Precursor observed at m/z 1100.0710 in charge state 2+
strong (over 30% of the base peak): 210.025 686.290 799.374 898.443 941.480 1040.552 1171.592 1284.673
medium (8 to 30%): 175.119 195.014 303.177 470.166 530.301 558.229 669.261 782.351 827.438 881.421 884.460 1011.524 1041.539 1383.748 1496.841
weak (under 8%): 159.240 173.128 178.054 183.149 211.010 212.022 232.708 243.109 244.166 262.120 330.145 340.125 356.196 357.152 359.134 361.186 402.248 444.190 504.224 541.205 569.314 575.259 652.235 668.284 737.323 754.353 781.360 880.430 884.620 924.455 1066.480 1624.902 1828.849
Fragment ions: [(941.480, "y9"), (799.374, "b7-NH3"), (686.290, "b6-NH3"), (1284.673, "y12"), (1171.592, "y11"), (1040.552, "y10"), (898.443, "b8-NH3"), (884.460, "y8"), (1383.748, "y13"), (558.229, "b5-NH3"), (827.438, "y7"), (175.119, "y1"), (530.301, "y4"), (1496.841, "y14"), (1011.524, "b9-NH3"), (303.177, "y2"), (575.259, "b5"), (402.248, "y3"), (444.190, "b4-NH3"), (504.224, "internal-FNNQ"), (243.109, "internal-NQ"), (330.145, "b3-NH3"), (924.455, "y9-NH3"), (356.196, "internal-NQL"), (357.152, "internal-NNQ"), (1624.902, "y15"), (262.120, "internal-FN")]
Rank 1: QAFNNQLVLMVGGPAEQVQR [confident]
Molecular formula: C95H155N29O29S
Precursor mass error: +0.4 ppm
Bonds covered: 13 of 19
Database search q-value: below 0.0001
Protein: Dehydrogenase-like protein (LtaPh_2510800, A0A640KNF0)
Protein positions: 145-164
Species: Leishmania tarentolae
Measured neutral mass: 2198.127 Da
Stretches of unproven order: Q1-N5, P14-E16

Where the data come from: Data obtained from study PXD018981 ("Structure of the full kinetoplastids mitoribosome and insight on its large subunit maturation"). Organisms in this study: Leishmania tarentolae and Trypanosoma cruzi cruzi. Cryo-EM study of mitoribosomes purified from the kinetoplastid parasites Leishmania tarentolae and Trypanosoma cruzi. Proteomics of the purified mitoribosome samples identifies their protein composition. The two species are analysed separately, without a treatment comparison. Proteolytic enzyme: trypsin. Fragment spectra were generated by HCD and measured on Q Exactive.